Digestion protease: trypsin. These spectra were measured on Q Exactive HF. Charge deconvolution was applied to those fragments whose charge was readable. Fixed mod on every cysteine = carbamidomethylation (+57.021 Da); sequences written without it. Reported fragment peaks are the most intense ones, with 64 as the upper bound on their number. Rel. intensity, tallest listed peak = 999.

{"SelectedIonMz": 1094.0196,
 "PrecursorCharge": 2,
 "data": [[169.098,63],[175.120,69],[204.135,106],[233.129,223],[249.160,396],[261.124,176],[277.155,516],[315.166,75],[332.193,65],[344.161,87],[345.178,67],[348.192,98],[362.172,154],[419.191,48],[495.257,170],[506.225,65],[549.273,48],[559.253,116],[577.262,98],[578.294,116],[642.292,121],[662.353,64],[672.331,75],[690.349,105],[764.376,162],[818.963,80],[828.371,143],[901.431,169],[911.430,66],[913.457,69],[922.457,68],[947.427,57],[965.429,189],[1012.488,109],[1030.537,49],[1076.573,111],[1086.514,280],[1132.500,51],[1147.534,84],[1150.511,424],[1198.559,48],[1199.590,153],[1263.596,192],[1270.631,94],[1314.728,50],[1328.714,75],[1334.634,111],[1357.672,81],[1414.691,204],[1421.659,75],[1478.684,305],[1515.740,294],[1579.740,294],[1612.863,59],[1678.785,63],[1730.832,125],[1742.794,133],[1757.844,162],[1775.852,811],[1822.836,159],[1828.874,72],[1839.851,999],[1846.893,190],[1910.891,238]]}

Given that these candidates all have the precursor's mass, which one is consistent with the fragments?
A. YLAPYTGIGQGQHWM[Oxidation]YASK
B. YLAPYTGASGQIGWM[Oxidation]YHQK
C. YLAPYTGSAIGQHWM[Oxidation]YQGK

Chosen: C (YLAPYTGSAIGQHWM[Oxidation]YQGK).

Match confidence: 0.99
Labelled peaks: 204.135 -> y2, 332.193 -> y3, 495.257 -> y4, 642.292 -> y5, 828.371 -> y6, 965.429 -> y7, 1150.511 -> y9, 1263.596 -> y10, 1334.634 -> y11, 1421.659 -> y12, 1478.684 -> y13, 1579.740 -> y14, 1742.794 -> y15, 1839.851 -> y16, 1910.891 -> y17, 1012.488 -> y18(2+), 277.155 -> b2, 348.192 -> b3, 315.166 -> y3-17, 578.294 -> y5-64, 901.431 -> y7-64, 1086.514 -> y9-64, 1199.590 -> y10-64, 1270.631 -> y11-64, 1357.672 -> y12-64, 1414.691 -> y13-64, 1515.740 -> y14-64, 1775.852 -> y16-64, 1822.836 -> y16-17, 911.430 -> y16-18(2+), 1846.893 -> y17-64, 947.427 -> y17-17(2+), 764.376 -> b14-18(2+), 249.160 -> a2, 169.098 -> int AP, 233.129 -> int PY-28, 261.124 -> int PY, 344.161 -> int PYT-18, 362.172 -> int PYT, 419.191 -> int PYTG, 506.225 -> int PYTGS, 577.262 -> int PYTGSA